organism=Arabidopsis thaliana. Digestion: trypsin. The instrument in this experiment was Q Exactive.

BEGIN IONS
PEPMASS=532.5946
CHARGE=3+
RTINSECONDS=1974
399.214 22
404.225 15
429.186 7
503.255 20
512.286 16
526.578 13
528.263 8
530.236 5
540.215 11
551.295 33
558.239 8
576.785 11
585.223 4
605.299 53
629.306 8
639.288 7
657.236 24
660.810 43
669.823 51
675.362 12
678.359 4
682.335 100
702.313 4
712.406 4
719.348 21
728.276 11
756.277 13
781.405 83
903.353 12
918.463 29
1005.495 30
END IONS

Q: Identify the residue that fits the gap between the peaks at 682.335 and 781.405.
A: Gap 99.070: valine (V), residue mass 99.068.

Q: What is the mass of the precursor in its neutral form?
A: First m/z − 1.00728, then × 3: 1594.762 Da.

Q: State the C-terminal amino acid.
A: R = arginine.

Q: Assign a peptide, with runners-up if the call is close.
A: GTVEGFSHVMFATGR 0.99

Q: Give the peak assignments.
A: y4 = 404.225; y5 +F = 551.295; y6 +M = 682.335; y7 +V = 781.405; y8 +H = 918.463; y9 +S = 1005.495; y9^2+ = 503.255; y10^2+ +F = 576.785; y11^2+ +G = 605.299; y12^2+ +E = 669.823; y13^2+ +V = 719.348; y12-H2O^2+ = 660.810; internal GFSH = 429.186